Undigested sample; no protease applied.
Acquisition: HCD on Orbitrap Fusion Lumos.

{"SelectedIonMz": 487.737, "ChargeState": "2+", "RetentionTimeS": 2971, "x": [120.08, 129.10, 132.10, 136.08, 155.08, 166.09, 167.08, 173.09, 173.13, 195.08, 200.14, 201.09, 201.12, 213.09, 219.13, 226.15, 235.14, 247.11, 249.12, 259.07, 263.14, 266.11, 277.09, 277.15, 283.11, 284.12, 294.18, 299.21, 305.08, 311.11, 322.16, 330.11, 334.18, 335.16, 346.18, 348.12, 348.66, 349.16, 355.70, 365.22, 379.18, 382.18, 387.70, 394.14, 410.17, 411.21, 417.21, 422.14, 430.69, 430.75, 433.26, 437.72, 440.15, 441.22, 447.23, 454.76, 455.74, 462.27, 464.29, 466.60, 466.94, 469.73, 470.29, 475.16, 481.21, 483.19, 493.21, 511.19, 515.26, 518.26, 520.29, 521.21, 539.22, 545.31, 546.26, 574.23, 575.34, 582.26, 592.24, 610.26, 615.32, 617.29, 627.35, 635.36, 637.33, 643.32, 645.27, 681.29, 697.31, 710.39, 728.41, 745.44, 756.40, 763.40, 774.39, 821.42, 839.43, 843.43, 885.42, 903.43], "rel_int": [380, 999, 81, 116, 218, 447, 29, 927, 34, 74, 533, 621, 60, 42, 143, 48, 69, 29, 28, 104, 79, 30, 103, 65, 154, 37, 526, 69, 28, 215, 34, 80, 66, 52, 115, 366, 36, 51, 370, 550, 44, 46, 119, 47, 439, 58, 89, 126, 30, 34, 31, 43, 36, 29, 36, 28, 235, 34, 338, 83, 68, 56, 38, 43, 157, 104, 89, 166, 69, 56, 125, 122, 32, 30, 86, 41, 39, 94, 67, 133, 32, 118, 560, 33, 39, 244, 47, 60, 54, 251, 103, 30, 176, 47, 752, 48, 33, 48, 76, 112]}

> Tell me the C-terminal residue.
F = phenylalanine.

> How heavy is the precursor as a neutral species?
973.459 Da, i.e. (m/z − 1.00728) × 2.

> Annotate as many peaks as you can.
173.09 -> a(2); 774.39 -> y(6); 201.09 -> b(2); 627.35 -> y(5); 365.22 -> y(3); 200.14 -> int(AK); 294.18 -> y(2); 166.09 -> y(1); 410.17 -> int(M(ox)YV); 120.08 -> Imm-F; 355.70 -> y(6)-CH4SO++; 348.12 -> b(3); 464.29 -> y(4); 710.39 -> y(6)-CH4SO; 455.74 -> parent-CH4SO++; 311.11 -> int(M(ox)Y); 511.19 -> b(4); 481.21 -> int(M(ox)YVA); 283.11 -> int(M(ox)Y-CO); 610.26 -> b(5); 422.14 -> int(EM(ox)Y-H2O); 387.70 -> y(6)++; 617.29 -> b(6)-CH4SO; 136.08 -> Imm-Y; 903.43 -> y(7); 483.19 -> a(4); 259.07 -> int(EM(ox)-H2O); 277.09 -> int(EM(ox)); 582.26 -> a(5); 546.26 -> b(5)-CH4SO; 330.11 -> b(3)-H2O; 263.14 -> int(YV); 885.42 -> y(7)-H2O; 235.14 -> int(YV-CO); 299.21 -> int(VAK); 592.24 -> b(5)-H2O; 334.18 -> int(YVA); 277.15 -> y(2)-NH3; 681.29 -> b(6); 379.18 -> y(6)-NH3++; 284.12 -> b(3)-CH4SO; 440.15 -> int(EM(ox)Y); 462.27 -> int(YVAK); 839.43 -> y(7)-CH4SO; 539.22 -> int(EM(ox)YV)

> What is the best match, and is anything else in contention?
AEM(ox)YVAKF (99%)

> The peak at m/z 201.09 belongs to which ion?
That peak, m/z 201.09, is b(2): the first 2 residues (AE), charge 1+.

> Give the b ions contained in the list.
b2, b3, b4, b5 and b6.

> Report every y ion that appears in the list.
y1, y2, y3, y4, y5, y6 and y7.

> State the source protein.
Elongation factor 2 (EEF2, P13639), residues 229 to 236.